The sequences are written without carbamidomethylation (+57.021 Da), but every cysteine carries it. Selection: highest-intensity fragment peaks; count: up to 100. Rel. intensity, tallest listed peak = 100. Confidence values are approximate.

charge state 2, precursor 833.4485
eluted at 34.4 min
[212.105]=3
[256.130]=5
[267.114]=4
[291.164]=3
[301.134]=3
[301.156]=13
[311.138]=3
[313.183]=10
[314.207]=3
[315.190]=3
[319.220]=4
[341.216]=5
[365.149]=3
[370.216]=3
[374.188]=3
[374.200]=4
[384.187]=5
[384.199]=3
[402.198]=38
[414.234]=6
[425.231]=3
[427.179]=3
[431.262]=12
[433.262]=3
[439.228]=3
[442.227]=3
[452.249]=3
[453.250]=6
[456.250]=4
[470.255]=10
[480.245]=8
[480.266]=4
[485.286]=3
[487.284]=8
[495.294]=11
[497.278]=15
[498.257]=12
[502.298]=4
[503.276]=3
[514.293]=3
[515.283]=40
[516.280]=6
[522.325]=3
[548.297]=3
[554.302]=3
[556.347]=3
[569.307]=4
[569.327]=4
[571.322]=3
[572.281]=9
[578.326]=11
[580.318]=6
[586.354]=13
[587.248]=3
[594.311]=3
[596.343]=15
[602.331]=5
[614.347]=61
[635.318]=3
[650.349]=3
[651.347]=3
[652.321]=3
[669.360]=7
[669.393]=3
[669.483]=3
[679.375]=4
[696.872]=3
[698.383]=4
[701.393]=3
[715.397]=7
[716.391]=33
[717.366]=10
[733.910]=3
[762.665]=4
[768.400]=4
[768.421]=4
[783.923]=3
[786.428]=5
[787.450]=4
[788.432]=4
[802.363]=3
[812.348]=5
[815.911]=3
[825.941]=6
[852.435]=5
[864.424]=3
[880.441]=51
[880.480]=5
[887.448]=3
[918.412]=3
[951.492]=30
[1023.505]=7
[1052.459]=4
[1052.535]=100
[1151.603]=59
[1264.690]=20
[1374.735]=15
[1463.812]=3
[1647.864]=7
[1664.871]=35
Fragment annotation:
y4+ 431.262
y5+ +A 502.298
y8+ +YTN 880.441
y9+ +A 951.492
y10+ +T 1052.535
y11+ +V 1151.603
y12+ +L 1264.690
y13++ +Q 696.872
b4+ 402.198
b5+ +L 515.283
b6+ +V 614.347
b7+ +T 715.397
b8+ +A 786.428
y4-NH3+ 414.234
y13-H2O+ 1374.735
b3-H2O+ 256.130
b4-H2O+ 384.187
b5-H2O+ 497.278
b5-NH3+ 498.257
b6-H2O+ 596.343
b7-NH3+ 698.383
b8-H2O+ 768.421
a5+ 487.284
a6+ 586.354
int LVT 314.207
int QLV 341.216
Peptide: TTAQLVTAYTNANLGK, probability 0.99
PTMs: none
Molecular formula: C72H120N20O25
Calculated mass: 1664.8733 Da
Error: +5.5 ppm
Share of listed intensity explained: 58%
Bond coverage: 8 of 15
Protein: S-layer protein (rsaA, P35828)
Precursor neutral mass: 1664.882 Da

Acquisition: Organism of origin: Caulobacter vibrioides NA1000. Sample details: strain: NA1000; medium: PYE. Proteins were cut into peptides with trypsin. Acquisition was done on timsTOF Pro.